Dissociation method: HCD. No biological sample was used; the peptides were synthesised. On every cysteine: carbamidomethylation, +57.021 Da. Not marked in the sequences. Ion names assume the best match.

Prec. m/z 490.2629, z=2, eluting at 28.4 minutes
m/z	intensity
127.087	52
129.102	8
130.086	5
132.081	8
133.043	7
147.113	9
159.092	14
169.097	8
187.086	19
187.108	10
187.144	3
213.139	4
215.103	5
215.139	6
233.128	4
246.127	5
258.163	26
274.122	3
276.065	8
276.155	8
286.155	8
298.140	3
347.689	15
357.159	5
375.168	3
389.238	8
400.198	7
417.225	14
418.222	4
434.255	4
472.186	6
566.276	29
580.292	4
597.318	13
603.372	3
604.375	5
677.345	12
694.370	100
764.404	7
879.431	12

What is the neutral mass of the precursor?
M = (m/z − 1.00728) × 2 = 978.511 Da.

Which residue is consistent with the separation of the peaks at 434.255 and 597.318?
Taking the difference yields 163.063, in agreement with tyrosine (Y), residue mass 163.063.

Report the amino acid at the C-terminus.
Lysine (K).

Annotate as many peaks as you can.
147.113 y1 +K, 434.255 y3 +RM, 597.318 y4 +Y, 694.370 y5 +P, 347.689 y5++, 286.155 b2 +VW, 129.102 y1-H2O, 130.086 y1-NH3, 417.225 y3-NH3, 580.292 y4-NH3, 677.345 y5-NH3, 258.163 a2, 159.092 imm. W

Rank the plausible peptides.
VWPYRMK
Estimated probability: 95%